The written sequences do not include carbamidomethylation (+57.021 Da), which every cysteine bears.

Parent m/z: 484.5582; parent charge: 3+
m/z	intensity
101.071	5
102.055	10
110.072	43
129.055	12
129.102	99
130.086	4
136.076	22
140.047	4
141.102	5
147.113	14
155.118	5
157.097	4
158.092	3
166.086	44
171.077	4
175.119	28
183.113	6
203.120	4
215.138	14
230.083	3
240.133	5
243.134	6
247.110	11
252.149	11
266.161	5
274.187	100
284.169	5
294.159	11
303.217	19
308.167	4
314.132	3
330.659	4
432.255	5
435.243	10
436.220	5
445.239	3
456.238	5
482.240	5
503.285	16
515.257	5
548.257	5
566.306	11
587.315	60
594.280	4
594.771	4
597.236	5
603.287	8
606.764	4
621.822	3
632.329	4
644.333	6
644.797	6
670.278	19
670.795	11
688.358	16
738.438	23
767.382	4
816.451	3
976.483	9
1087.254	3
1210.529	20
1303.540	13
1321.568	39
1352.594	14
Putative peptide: VM(+15.99)NDCKTPTDVR - almost certain
Chemical formula: C57H98N18O22S2
Calculated monoisotopic mass: 1450.6544 Da
Share of listed intensity explained: 33%
Bonds covered: 8 of 11
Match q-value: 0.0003
Neutral mass: 1450.653 Da
Annotation:
* 158.092 = y1-NH3
* 175.119 = y1
* 183.113 = b2-CH4SO
* 247.110 = b2
* 274.187 = y2
* 294.159 = y5²⁺
* 314.132 = internal PTD
* 587.315 = y5
* 594.280 = y10-H2O²⁺
* 594.771 = y10-NH3²⁺
* 603.287 = y10²⁺
* 688.358 = y6
* 816.451 = y7
* 976.483 = y8
* 1352.594 = y11

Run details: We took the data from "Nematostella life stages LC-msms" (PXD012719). Species of origin: Nematostella vectensis. Digestion enzyme: trypsin. MS used: Q Exactive. Note that fragments of known charge are reported as if singly charged.